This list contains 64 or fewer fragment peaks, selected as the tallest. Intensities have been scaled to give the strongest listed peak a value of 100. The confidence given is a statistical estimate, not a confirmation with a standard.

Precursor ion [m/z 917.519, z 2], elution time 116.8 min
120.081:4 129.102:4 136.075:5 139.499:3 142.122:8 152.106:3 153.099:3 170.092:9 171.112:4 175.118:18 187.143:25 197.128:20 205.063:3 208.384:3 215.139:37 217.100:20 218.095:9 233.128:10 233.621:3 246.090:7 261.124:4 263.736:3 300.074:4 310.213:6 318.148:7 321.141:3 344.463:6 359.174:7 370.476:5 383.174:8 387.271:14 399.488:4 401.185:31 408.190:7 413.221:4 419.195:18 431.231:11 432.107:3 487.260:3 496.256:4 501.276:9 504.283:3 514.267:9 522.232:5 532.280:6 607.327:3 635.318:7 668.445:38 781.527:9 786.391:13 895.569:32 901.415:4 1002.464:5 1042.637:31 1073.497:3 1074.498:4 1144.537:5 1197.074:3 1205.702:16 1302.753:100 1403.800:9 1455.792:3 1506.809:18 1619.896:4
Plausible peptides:
- LTICTPYFNLPAILVR | 0.99
Chemical formula: C87H140N20O21S
Calculated monoisotopic mass: 1833.0223 Da
Intensity explained: 72%
Source protein: CDP-diacylglycerol--serine O-phosphatidyltransferase PssA (pssA, P23830)
Position in protein: 267-282
Measured neutral mass: 1833.023 Da
Order taken from the database: L1-T2, P11-I13, L14-V15
Ions assigned: y11 = 1302.753; y6 = 668.445; b2 = 215.139; y8 = 895.569; y9 = 1042.637; a2 = 187.143; internal IC = 217.100; b2-H2O = 197.128; internal TICT = 419.195; y13 = 1506.809; y1 = 175.118; y10 = 1205.702; y3 = 387.271; b4 = 431.231; internal PY-CO = 233.128; b5-H2O = 514.267; y12 = 1403.800; y7 = 781.527; internal PYF = 408.190; internal TIC = 318.148; internal PYFNL = 635.318; b5 = 532.280; b3-H2O = 310.213; internal PYFN = 522.232; immonium Y = 136.075; internal PY = 261.124; y14 = 1619.896; immonium F = 120.081; b4-H2O = 413.221; internal CT = 205.063; a5 = 504.283

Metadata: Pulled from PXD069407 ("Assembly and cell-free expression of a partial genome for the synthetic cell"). Digestion: trypsin. Instrument = Q Exactive.